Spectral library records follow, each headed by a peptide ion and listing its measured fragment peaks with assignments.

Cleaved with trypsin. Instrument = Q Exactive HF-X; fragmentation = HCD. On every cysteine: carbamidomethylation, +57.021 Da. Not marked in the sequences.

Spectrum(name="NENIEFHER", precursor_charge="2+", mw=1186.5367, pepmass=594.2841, ions={
    102.0566: (73, "E immonium"),
    110.0731: (263, "H immonium"),
    113.0729: 57,
    129.1043: 101,
    141.0679: 999,
    147.1149: 61,
    157.0993: 76,
    169.1358: 99,
    171.0787: 64,
    175.1216: (215, "y1"),
    185.0946: 97,
    186.0893: 57,
    197.1310: 70,
    199.0745: 59,
    212.1423: 797,
    216.1010: (170, "a2"),
    226.0854: (87, "b2-H2O"),
    237.1380: 53,
    240.1375: 265,
    242.1169: 77,
    244.0963: (229, "b2"),
    288.2071: 351,
    304.1654: (54, "y2"),
    313.1547: 104,
    348.2074: 106,
    349.2101: 119,
    358.1403: (107, "b3"),
    379.2217: 52,
    383.2458: 66,
    384.2479: 93,
    417.2519: 80,
    427.2359: 97,
    441.2266: (90, "y3"),
    448.2804: 119,
    513.9255: 187,
    514.2592: 229,
    514.5934: 92,
    516.3209: 56,
    542.2543: 63,
    587.3605: 199,
    588.2838: 159,
    614.3098: 73,
    678.3405: 132,
    678.8409: 137,
    713.3605: 98,
    716.4039: 187,
    717.3332: 268,
    721.8572: 266,
    722.3585: 267,
    727.3317: 81,
    761.8754: 49,
    770.3839: 269,
    770.8862: 305,
    819.9183: 60,
    820.4205: 76,
    830.4282: (120, "y6"),
    853.4656: 125,
    927.4441: (49, "y7-NH3"),
    944.4721: (209, "y7"),
    1039.5326: 117,
    1084.4871: 49,
    1140.5841: 62,
    1141.5713: 49,
    1227.6172: 70
})
Assignment confidence: confident, 99%

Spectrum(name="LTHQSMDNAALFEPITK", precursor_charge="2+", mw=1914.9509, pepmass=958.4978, ions={
    110.0730: (36, "H immonium"),
    120.0827: (176, "F immonium"),
    129.1040: (11, "y1-H2O"),
    133.0879: 39,
    147.1149: (14, "y1"),
    177.1157: 15,
    248.1636: (59, "y2"),
    266.1282: (34, "int. HQ"),
    308.1756: 13,
    309.1851: 999,
    334.1917: (24, "b3-H2O"),
    352.2026: (59, "b3"),
    369.2292: 20,
    458.3034: (160, "y4"),
    480.2626: (44, "b4"),
    567.2969: (17, "b5"),
    569.3477: 13,
    587.3476: (27, "y5"),
    698.3387: (10, "b6"),
    734.4161: (28, "y6"),
    813.3631: (14, "b7"),
    842.9153: (13, "y15-NH3²⁺"),
    847.5031: (19, "y7"),
    851.4293: (66, "y15²⁺"),
    901.9507: (12, "y16²⁺"),
    918.5461: (17, "y8"),
    949.4931: (11, "p-H2O²⁺"),
    949.9847: (31, "p-NH3²⁺"),
    960.5337: 38,
    998.4423: (17, "b9"),
    1069.4860: (29, "b10"),
    1103.6315: (18, "y10"),
    1182.5776: (22, "b11"),
    1218.6519: (15, "y11"),
    1329.6521: (12, "b12"),
    1330.6393: 12,
    1349.6962: (16, "y12"),
    1436.7281: (40, "y13"),
    1458.6874: (30, "b13"),
    1547.7799: 11,
    1548.7754: 13,
    1564.7865: (17, "y14")
})
Assignment confidence: confident, 99%

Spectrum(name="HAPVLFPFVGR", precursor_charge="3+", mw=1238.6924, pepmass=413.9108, ions={
    103.0558: 32,
    104.0545: 16,
    110.0730: (56, "H immonium"),
    120.0825: (999, "F immonium"),
    129.1042: 17,
    139.0230: 93,
    147.1148: 15,
    158.0945: (18, "y1-NH3"),
    169.1360: (23, "int. PV-CO"),
    171.1151: 15,
    175.1211: (56, "y1"),
    177.1047: 71,
    181.1107: (63, "a2"),
    187.1466: 11,
    197.1311: (56, "int. PV"),
    205.1002: 15,
    209.1060: (290, "b2"),
    211.0568: 14,
    215.1175: (22, "y2-NH3"),
    217.1371: (129, "int. FP-CO"),
    219.1532: 13,
    232.1434: (33, "y2"),
    245.1317: (93, "int. FP"),
    251.1534: 11,
    268.1688: (15, "int. APV"),
    277.1681: 12,
    288.1724: (272, "y5²⁺"),
    300.9237: 12,
    310.2170: (61, "int. PVL"),
    314.1867: (22, "y3-NH3"),
    322.1908: 17,
    331.2130: (148, "y3"),
    344.2007: (22, "int. PFV"),
    350.0559: 23,
    356.1754: 10,
    361.7076: (12, "y6²⁺"),
    367.0819: 16,
    377.2351: (18, "a4"),
    381.2549: (16, "int. APVL"),
    404.7175: 16,
    405.2296: (193, "b4"),
    418.2516: (20, "y7²⁺"),
    429.2924: 11,
    447.2762: 13,
    449.2563: 24,
    457.2853: (12, "int. PVLF"),
    478.2834: (253, "y4"),
    490.3201: (71, "a5"),
    500.3087: (12, "b5-H2O"),
    518.3151: (361, "b5"),
    552.2872: 15,
    558.3098: (25, "y5-NH3"),
    565.3242: 12,
    575.3373: (631, "y5"),
    581.3862: 13,
    582.3901: 27,
    594.3463: 14,
    621.3466: 25,
    622.3467: 89,
    637.3881: (26, "a6"),
    665.3853: (83, "b6"),
    695.4725: 14,
    722.4064: (33, "y6")
})
Assignment confidence: confident, 99%

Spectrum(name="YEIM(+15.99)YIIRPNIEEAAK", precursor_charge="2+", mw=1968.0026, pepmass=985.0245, ions={
    105.8879: 39,
    105.9436: 31,
    109.4433: 58,
    109.4990: 47,
    129.1041: (101, "y1-H2O"),
    130.0882: (68, "y1-NH3"),
    133.0877: 57,
    136.0777: (40, "Y immonium"),
    147.1149: (148, "y1"),
    200.1420: (28, "y2-H2O"),
    216.1007: 25,
    218.1530: (160, "y2"),
    261.1307: (17, "int. IM(+15.99)"),
    265.1217: (50, "a2"),
    289.1910: (145, "y3"),
    293.1171: (186, "b2"),
    311.1106: (17, "int. M(+15.99)Y"),
    400.2261: (19, "y4-H2O"),
    406.2036: (64, "b3"),
    418.2346: (99, "y4"),
    424.1952: (22, "int. IM(+15.99)Y"),
    489.2392: (19, "b4-CH4SO"),
    547.2789: (48, "y5"),
    553.2384: (55, "b4"),
    688.3040: 18,
    716.3042: (46, "b5"),
    739.3792: 20,
    750.4303: 29,
    765.3991: 19,
    782.4247: (40, "y13²⁺"),
    806.9671: (56, "y14-CH4SO²⁺"),
    810.4214: 19,
    829.3915: (37, "b6"),
    838.9673: (101, "y14²⁺"),
    840.9276: (33, "b13²⁺"),
    871.4657: (82, "y8"),
    876.4525: (18, "b14²⁺"),
    903.4824: (23, "y15²⁺"),
    923.5118: 18,
    924.9882: 18,
    942.4807: (18, "b7"),
    953.0234: (999, "p-CH4SO²⁺"),
    976.0230: (36, "p-H2O²⁺"),
    977.5029: 25,
    1027.5669: (78, "y9"),
    1034.5807: (32, "b8-CH4SO"),
    1098.5822: (73, "b8"),
    1106.5734: 18,
    1107.0768: 45,
    1123.6217: (20, "y10-NH3"),
    1140.6506: (78, "y10"),
    1253.7378: (43, "y11"),
    1416.7996: (51, "y12"),
    1422.7461: 27,
    1487.8097: (19, "b12-CH4SO"),
    1499.8531: 19,
    1551.8063: (30, "b12"),
    1616.8483: (27, "b13-CH4SO"),
    1680.8486: (33, "b13"),
    1687.8955: (20, "b14-CH4SO"),
    1751.8879: (30, "b14"),
    1758.9188: (18, "b15-CH4SO"),
    1822.9518: 26,
    1823.9258: 20
})
Assignment confidence: confident, 99%

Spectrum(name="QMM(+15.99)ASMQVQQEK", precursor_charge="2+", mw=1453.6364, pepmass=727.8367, ions={
    101.0728: (90, "a1"),
    129.1041: (332, "y1-H2O"),
    130.0881: (84, "y1-NH3"),
    147.1148: (253, "y1"),
    167.0838: 144,
    175.1213: 75,
    184.1103: 204,
    191.0873: (77, "int. M(+15.99)A-CO"),
    214.1028: 96,
    219.0833: (87, "int. M(+15.99)A"),
    232.1147: (216, "a2"),
    242.0987: (146, "b2-H2O"),
    246.1592: 68,
    258.1466: (104, "y2-H2O"),
    260.1099: (216, "b2"),
    276.1605: (142, "y2"),
    300.9485: 75,
    318.1486: 54,
    326.1205: 54,
    343.1501: (60, "b3-CH4SO"),
    386.2110: (126, "y3-H2O"),
    387.1945: (179, "y3-NH3"),
    389.1349: (104, "b3-H2O"),
    390.1204: (999, "b3-NH3"),
    404.2183: (216, "y3"),
    407.1468: (113, "b3"),
    453.2130: 55,
    461.1596: (171, "b4-NH3"),
    484.1908: 54,
    514.2708: (151, "y4-H2O"),
    515.2529: (197, "y4-NH3"),
    530.1797: 216,
    532.2813: (306, "y4"),
    548.1903: (128, "b5-NH3"),
    566.2844: 54,
    598.3749: 68,
    618.2866: 58,
    631.3497: (253, "y5"),
    661.2217: 71,
    684.3802: 96,
    686.8309: 470,
    689.3301: 66,
    690.3350: 95,
    700.3914: 194,
    709.3884: 122,
    709.8270: 68,
    710.3430: 85,
    718.3680: 104,
    718.8312: (989, "p-H2O²⁺"),
    742.3733: 79,
    759.4093: (284, "y6"),
    790.3815: 168,
    791.3802: 184,
    806.3096: (81, "b7-H2O"),
    890.4511: (341, "y7"),
    904.4205: 66,
    905.4019: 106,
    906.3856: 56,
    960.4543: (66, "y8-NH3"),
    977.4865: (504, "y8"),
    1048.5222: (455, "y9"),
    1131.5560: (150, "y10-CH4SO"),
    1139.5830: 58,
    1195.5605: (238, "y10")
})
Assignment confidence: confident, 99%

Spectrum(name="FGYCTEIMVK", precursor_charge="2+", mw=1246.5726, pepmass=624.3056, ions={
    103.0562: 41,
    105.3811: 36,
    120.0827: (893, "F immonium"),
    129.1039: (90, "y1-H2O"),
    130.0671: 116,
    130.0881: (113, "y1-NH3"),
    132.0827: 124,
    133.0452: (59, "C(cam) immonium"),
    136.0777: (963, "Y immonium"),
    147.1148: (211, "y1"),
    159.0939: 391,
    170.0625: 166,
    177.1048: (130, "a2"),
    181.0995: 92,
    185.1674: 153,
    187.0897: (111, "b2-H2O"),
    193.0996: 95,
    200.1463: 118,
    205.0998: (205, "b2"),
    213.1630: 104,
    227.1575: 87,
    246.1849: (110, "y2"),
    255.1528: 380,
    258.1492: 40,
    272.1794: 999,
    276.1599: 37,
    283.1468: 86,
    300.1747: 116,
    300.9394: 74,
    323.1422: 35,
    324.1064: (55, "int. YC"),
    344.1877: (46, "int. TEI"),
    368.1638: (85, "b3"),
    377.2277: (162, "y3"),
    380.1654: 49,
    389.2463: 101,
    391.1348: (46, "int. CTE"),
    398.1770: 83,
    415.2026: 53,
    440.7227: (79, "y7²⁺"),
    490.3123: (97, "y4"),
    494.2361: 34,
    504.2177: (62, "int. CTEI"),
    522.2527: (72, "y8²⁺"),
    577.3120: 74,
    593.3046: 43,
    615.7993: 62,
    619.3569: (76, "y5"),
    635.2643: 39,
    691.3503: 95,
    720.4058: (326, "y6"),
    762.3922: 141,
    771.4210: 37,
    833.4273: 158,
    863.4105: (33, "y7-NH3"),
    880.4368: (427, "y7"),
    931.4291: 53,
    935.4629: 35,
    948.4581: 819,
    1034.5255: 98,
    1035.5419: 65,
    1043.4948: (135, "y8"),
    1061.5427: 161,
    1100.5250: (268, "y9")
})
Assignment confidence: confident, 99%